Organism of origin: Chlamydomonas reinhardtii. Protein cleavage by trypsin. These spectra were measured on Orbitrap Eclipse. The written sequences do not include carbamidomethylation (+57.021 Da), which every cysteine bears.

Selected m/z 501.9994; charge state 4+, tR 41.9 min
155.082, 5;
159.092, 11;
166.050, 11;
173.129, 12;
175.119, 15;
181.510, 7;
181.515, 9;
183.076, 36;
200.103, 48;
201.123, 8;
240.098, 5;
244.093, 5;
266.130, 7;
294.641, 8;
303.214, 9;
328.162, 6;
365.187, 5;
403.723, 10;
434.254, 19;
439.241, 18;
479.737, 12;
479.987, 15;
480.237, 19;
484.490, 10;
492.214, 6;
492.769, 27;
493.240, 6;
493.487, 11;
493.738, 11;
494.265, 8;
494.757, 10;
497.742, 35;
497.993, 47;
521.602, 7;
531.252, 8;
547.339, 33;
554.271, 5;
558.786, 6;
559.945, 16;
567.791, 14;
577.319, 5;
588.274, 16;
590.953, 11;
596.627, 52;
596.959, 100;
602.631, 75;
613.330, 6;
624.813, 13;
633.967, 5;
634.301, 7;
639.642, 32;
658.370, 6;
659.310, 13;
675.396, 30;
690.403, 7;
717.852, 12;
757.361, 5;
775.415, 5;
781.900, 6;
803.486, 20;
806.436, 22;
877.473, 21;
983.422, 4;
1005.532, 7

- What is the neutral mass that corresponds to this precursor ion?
  M = (m/z − 1.00728) × 4 = 2003.968 Da.

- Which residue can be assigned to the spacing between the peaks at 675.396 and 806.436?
  The two peaks differ by 131.040; this matches methionine (M), residue mass 131.040.

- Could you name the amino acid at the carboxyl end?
  Arginine, R.

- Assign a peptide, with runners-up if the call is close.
  AQQDKWNEQAMQLMKR
Reliability: 0.99

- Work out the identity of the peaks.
  175.119 = y_1, 303.214 = y_2, 434.254 = y_3, 547.339 = y_4, 675.396 = y_5, 806.436 = y_6, 403.723 = y_6++, 877.473 = y_7, 439.241 = y_7++, 1005.532 = y_8, 567.791 = y_9++, 624.813 = y_10++, 717.852 = y_11++, 781.900 = y_12++, 521.602 = y_12+++, 559.945 = y_13+++, 602.631 = y_14+++, 200.103 = b_2, 328.162 = b_3, 757.361 = b_6, 658.370 = y_5-NH3, 494.757 = y_8-NH3++, 558.786 = y_9-H2O++, 183.076 = b_2-NH3, 983.422 = b_8-NH3, 492.214 = b_8-NH3++, 497.742 = precursor-NH3++++, 244.093 = QD internal, 159.092 = imm W, 497.993 = precursor-NH3++++ iso1

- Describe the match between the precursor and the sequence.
  The theoretical value, m/z 501.9990, yields a relative error of +0.8 ppm.

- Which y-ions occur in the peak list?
  y1, y2, y3, y4, y5, y6, y7, y8, y9, y10, y11, y12, y13 and y14.

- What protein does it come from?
  EF-hand domain-containing protein (CHLRE_17g718900v5, A0A2K3CQ62), residues 12 to 27.